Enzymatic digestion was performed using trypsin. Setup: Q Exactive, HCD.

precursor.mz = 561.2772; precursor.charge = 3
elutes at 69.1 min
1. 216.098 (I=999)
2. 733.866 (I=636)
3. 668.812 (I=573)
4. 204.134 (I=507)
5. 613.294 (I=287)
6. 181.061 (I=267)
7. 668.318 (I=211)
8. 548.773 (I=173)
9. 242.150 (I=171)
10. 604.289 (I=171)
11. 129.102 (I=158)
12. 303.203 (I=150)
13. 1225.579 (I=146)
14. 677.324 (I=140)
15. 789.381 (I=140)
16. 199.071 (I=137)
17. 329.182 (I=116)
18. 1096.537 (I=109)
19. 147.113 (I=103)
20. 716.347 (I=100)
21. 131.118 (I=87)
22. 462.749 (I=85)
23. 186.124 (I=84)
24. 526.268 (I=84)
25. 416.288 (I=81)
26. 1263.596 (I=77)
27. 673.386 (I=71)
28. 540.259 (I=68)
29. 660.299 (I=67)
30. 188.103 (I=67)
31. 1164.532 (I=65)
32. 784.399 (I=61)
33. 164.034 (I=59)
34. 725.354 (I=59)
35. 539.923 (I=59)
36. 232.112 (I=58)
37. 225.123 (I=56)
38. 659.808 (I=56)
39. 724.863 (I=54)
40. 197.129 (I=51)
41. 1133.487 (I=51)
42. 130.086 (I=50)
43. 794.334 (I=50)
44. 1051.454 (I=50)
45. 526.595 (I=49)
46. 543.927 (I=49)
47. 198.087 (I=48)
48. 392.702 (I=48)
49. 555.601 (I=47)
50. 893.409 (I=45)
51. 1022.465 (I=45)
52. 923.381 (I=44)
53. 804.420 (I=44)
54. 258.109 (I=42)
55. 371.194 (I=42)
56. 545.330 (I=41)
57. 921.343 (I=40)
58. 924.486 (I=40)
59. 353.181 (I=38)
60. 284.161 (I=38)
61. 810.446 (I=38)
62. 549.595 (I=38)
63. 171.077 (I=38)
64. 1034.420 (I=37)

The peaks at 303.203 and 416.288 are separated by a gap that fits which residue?
The separation is 113.085, consistent with leucine or isoleucine (L/I) at residue mass 113.084.

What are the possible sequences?
SQLQEGDNHQELVGK
Est. probability: 0.99

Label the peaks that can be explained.
y1-H2O = 129.102; y1-NH3 = 130.086; y1 = 147.113; y2-H2O = 186.124; a2 = 188.103; b2-H2O = 198.087; b2-NH3 = 199.071; y2 = 204.134; b2 = 216.098; internal-QL = 242.150; internal-QE = 258.109; y3 = 303.203; b3 = 329.182; internal-LQE-H2O = 353.181; internal-LQE = 371.194; y4 = 416.288; y8(2+) = 462.749; y10-NH3(2+) = 540.259; y5 = 545.330; y10(2+) = 548.773; prec-NH3(3+) = 555.601; y11-H2O(2+) = 604.289; y11(2+) = 613.294; y12-H2O(2+) = 668.318; y12-NH3(2+) = 668.812; y6 = 673.386; y12(2+) = 677.324; y13-H2O(2+) = 724.863; y13-NH3(2+) = 725.354; y13(2+) = 733.866; y14-NH3(2+) = 789.381; y7 = 810.446; y8 = 924.486; y10 = 1096.537; y11 = 1225.579